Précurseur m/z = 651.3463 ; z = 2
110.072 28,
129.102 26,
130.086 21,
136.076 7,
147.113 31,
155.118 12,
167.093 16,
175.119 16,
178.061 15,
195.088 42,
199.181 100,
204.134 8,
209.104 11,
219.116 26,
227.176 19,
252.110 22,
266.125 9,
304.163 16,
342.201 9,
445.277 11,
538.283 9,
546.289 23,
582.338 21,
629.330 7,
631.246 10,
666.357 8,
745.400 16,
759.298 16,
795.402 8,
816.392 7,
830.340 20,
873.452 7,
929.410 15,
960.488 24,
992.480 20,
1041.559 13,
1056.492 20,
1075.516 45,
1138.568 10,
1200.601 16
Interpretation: LIDSQYHQAVK
Probability correct: 99%
PTMs: none; Calculated mass: 1300.6776 Da; Precursor error: +0.4 ppm; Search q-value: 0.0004
Peak annotations: 110.072 immonium H, 129.102 y1-H2O, 130.086 y1-NH3, 136.076 immonium Y, 147.113 y1, 199.181 a2, 227.176 b2, 266.125 internal HQ, 342.201 b3, 445.277 y4, 582.338 y5, 745.400 y6, 873.452 y7, 960.488 y8, 1075.516 y9

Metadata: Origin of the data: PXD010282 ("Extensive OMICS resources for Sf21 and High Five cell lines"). Species in the dataset: Spodoptera frugiperda and Trichoplusia ni. Sample details: strain: Sf21; material: cells; extract: tryptic peptides, high pH reversed-phase prefractionated; method: MaxQuant Andromeda peak list, HCD FTMS. The sample was digested using trypsin. Multiply charged fragments may be listed at their singly charged m/z, since the data were charge-deconvoluted.